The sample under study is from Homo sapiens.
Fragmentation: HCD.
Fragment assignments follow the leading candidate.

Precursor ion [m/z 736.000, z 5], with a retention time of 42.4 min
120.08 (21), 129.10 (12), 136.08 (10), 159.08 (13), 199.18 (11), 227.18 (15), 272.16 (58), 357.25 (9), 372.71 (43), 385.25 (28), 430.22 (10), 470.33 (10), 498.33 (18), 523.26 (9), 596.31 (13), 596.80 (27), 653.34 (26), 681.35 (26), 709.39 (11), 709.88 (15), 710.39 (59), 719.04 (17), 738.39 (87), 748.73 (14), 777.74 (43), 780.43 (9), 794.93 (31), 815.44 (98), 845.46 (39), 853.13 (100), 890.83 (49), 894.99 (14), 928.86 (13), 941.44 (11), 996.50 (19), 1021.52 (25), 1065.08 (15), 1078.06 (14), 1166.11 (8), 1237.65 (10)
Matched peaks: 372.71 [y_7 2+], 430.22 [y_8 2+ +D], 523.26 [y_9 2+ +W], 596.80 [y_10 2+ +F], 653.34 [y_11 2+ +L], 709.88 [y_12 2+ +L], 738.39 [y_13 2+ +G], 794.93 [y_14 2+ +I], 845.46 [y_15 2+ +T], 894.99 [y_16 2+ +V], 1065.08 [y_19 2+ +PDK], 710.39 [y_19 3+], 748.73 [y_20 3+ +D], 1166.11 [y_21 2+ +S], 777.74 [y_21 3+], 815.44 [y_22 3+ +L], 853.13 [y_23 3+ +L], 890.83 [y_24 3+ +L], 159.08 [int TG], 199.18 [int LL-CO], 227.18 [int LL], 272.16 [int TGL], 385.25 [int TGLL], 120.08 [imm. F]
Candidates:
  KMTMDKTGLLLLSDPDKVTIGLLFWDGRGEGLR	very strong, 99%
Modifications: none
Elemental formula: C164H271N43O48S2
Theoretical neutral mass: 3674.9528 Da
Cleavages seen: 16 of 32
Species: Homo sapiens
Residues whose order the peaks leave open: K1-L9, P15-K17, G27-R33